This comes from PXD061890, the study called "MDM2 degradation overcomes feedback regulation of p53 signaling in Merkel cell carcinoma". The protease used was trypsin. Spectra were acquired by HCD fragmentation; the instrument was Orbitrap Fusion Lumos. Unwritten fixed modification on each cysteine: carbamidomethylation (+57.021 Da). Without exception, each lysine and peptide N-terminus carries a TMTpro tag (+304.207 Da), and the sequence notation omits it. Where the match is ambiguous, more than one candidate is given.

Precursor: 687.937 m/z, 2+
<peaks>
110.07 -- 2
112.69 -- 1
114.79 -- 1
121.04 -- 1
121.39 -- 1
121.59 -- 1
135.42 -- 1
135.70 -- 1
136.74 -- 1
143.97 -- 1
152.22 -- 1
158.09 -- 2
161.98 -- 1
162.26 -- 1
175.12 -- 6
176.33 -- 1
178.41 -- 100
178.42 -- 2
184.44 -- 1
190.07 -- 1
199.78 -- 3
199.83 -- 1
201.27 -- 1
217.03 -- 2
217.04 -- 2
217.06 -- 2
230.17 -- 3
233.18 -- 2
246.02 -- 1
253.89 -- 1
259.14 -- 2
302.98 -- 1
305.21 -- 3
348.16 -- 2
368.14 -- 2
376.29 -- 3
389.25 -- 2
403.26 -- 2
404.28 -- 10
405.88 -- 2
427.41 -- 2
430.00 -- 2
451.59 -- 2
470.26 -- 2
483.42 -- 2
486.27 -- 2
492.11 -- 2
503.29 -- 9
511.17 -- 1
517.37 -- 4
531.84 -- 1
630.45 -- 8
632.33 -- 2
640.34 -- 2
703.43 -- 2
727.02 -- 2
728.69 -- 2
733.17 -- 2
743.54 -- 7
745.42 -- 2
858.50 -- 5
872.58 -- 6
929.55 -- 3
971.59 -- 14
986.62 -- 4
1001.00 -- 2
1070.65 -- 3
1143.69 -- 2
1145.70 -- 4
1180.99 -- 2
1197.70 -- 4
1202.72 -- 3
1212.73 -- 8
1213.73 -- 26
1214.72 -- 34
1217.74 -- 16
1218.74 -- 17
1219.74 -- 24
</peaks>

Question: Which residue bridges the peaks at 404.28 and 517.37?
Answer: A gap of 113.09 fits leucine or isoleucine (L/I), residue mass 113.08.

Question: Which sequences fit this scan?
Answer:
1) VILLENLTR (99%)

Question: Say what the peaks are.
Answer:
mz,ion
158.09,y1-NH3
175.12,y1
259.14,y2-NH3
305.21,tag ion
376.29,a1
389.25,y3
404.28,b1
470.26,internal LLEN
486.27,y4-NH3
503.29,y4
517.37,b2
630.45,b3
632.33,y5
743.54,b4
745.42,y6
858.50,y7
872.58,b5
971.59,y8
986.62,b6

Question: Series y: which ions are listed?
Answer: y1, y3, y4, y5, y6, y7 and y8.